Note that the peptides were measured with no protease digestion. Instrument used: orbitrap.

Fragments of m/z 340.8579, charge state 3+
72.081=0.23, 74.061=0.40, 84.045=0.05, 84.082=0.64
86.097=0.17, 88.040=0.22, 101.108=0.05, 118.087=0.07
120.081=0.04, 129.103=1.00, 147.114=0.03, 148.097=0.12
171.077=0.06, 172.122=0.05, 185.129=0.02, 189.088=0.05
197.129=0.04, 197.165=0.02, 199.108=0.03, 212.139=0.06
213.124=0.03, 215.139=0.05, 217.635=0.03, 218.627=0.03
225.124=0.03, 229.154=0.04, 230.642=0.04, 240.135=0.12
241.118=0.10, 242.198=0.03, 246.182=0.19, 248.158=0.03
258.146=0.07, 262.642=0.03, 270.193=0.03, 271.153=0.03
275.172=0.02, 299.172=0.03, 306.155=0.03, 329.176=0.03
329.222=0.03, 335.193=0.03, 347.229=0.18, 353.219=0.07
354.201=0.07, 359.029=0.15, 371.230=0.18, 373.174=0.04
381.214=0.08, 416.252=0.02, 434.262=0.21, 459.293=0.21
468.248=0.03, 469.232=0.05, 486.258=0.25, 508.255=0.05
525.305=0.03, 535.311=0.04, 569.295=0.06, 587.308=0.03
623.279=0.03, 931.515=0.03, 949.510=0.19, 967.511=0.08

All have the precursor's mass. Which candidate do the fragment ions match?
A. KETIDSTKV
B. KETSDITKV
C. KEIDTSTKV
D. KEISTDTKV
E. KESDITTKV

KEIDTSTKV (C). Matched b and y ions: 7 for A, 4 for B, 10 for C, 5 for D and 4 for E.

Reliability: firm
Fragment annotation:
* 84.082 = imm(K-NH3)
* 74.061 = imm(T)
* 486.258 = b4
* 72.081 = imm(V)
* 88.040 = imm(D)
* 434.262 = y4
* 246.182 = y2
* 347.229 = y3
* 371.230 = b3
* 86.097 = imm(L/I)
* 240.135 = b2-H2O
* 241.118 = b2-NH3
* 353.219 = b3-H2O
* 118.087 = y1
* 258.146 = b2
* 354.201 = b3-NH3
* 569.295 = b5-H2O
* 469.232 = b4-NH3
* 84.045 = imm(E-H2O)
* 101.108 = a1
* 229.154 = y2-NH3
* 535.311 = y5
* 587.308 = b5
* 329.222 = y3-H2O
* 468.248 = b4-H2O
* 217.635 = y4++
* 416.252 = y4-H2O